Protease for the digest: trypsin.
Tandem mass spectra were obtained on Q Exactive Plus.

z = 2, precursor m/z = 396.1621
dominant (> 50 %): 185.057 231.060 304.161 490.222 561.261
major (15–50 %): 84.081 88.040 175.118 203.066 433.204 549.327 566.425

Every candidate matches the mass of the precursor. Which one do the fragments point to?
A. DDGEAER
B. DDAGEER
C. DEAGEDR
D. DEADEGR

DDAGEER, option B.

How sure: 99%
Peak assignments:
88.04 → a1
175.12 → y1
203.07 → a2
231.06 → b2
304.16 → y2
433.20 → y3
490.22 → y4
561.26 → y5